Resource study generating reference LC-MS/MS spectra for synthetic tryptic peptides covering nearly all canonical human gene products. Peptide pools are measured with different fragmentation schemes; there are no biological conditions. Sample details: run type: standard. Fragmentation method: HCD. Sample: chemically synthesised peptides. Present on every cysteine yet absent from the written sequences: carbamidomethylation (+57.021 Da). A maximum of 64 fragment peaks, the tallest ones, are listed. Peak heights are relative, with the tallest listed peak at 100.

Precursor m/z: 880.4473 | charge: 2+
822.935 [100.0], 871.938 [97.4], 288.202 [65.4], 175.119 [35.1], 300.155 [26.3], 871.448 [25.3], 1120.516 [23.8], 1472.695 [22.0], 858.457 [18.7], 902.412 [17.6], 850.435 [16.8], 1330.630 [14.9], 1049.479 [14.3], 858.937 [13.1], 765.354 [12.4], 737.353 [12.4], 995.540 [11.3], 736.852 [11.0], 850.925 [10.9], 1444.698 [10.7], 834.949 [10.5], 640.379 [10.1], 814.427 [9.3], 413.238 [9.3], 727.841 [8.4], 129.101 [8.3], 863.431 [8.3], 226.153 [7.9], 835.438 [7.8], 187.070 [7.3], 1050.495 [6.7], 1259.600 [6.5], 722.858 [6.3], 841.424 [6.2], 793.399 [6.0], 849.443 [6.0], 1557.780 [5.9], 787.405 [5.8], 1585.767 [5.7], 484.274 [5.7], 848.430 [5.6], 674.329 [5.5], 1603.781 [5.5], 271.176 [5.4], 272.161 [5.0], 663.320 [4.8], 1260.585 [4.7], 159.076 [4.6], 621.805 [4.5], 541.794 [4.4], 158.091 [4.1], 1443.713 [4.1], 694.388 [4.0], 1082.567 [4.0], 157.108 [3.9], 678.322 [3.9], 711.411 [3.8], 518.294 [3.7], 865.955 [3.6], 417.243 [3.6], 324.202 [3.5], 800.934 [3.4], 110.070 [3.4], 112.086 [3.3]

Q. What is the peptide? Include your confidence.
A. DALLARAFHSCTELR
Confidence: 99%
Also possible: none

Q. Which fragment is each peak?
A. 175.119 y1, 288.202 y2, 417.243 y3, 518.294 y4, 678.322 y5, 765.354 y6, 902.412 y7, 1049.479 y8, 1120.516 y9, 674.329 y11(2+), 787.405 y13(2+), 822.935 y14(2+), 187.070 b2, 300.155 b3, 413.238 b4, 484.274 b5, 640.379 b6, 711.411 b7, 995.540 b9, 1082.567 b10, 541.794 b10(2+), 621.805 b11(2+), 1472.695 b13, 736.852 b13(2+), 1585.767 b14, 793.399 b14(2+), 157.108 y1-H2O, 158.091 y1-NH3, 271.176 y2-NH3, 1259.600 y10-NH3, 1330.630 y11-NH3, 1443.713 y12-NH3, 814.427 y14-NH3(2+), 694.388 b7-NH3, 663.320 b12-H2O(2+), 727.841 b13-H2O(2+), 159.076 a2, 272.161 a3, 1444.698 a13, 1557.780 a14, 871.448 precursor-H2O(2+), 871.938 precursor-NH3(2+), 110.070 H immonium, 112.086 R-NH3 immonium, 737.353 b13(2+) M+1

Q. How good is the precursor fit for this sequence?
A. Against the calculated m/z of 880.4490, the error is -2.0 ppm.